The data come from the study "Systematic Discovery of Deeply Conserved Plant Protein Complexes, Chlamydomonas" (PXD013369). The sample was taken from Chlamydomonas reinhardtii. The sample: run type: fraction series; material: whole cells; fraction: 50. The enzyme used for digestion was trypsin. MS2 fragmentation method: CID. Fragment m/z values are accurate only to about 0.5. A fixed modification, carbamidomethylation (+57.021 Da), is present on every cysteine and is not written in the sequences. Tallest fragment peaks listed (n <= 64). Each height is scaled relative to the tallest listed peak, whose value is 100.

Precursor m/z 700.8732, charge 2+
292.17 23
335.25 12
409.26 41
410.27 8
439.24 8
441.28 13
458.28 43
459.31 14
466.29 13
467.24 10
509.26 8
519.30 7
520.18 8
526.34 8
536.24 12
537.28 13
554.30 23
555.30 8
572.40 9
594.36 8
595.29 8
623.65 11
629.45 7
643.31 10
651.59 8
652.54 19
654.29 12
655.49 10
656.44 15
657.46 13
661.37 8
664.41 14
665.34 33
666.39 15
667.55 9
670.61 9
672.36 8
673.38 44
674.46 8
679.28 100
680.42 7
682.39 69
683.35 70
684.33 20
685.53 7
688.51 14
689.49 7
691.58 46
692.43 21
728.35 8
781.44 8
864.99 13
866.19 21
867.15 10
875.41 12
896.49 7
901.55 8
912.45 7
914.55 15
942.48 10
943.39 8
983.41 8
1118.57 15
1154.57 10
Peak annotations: precursor-H2O²⁺ (691.58), y7 (673.38), y13²⁺ (652.54), y7-NH3 (656.44), y11 (1118.57), y9 (875.41), b10 (983.41), b8-H2O (781.44), b7 (728.35), y7 iso1 (674.46), b5 (526.34), b5-NH3 (509.26), b9 (912.45)
Peptide call: PGKNESDALATIGK
Match probability: 99%
Could also be: none in contention
Elemental formula: C59H101N17O22
Monoisotopic mass: 1399.7307 Da
Precursor mass error: +0.8 ppm
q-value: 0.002
From protein: C2 NT-type domain-containing protein (CHLRE_09g392655v5, A0A2K3DEA8)
Position in protein: 91-104
Neutral mass: 1399.732 Da
Termini: one end was not made by the enzyme
Residues whose order the peaks leave open: G2-K3, N4-E5, S6-D7, A8-L9, T11-K14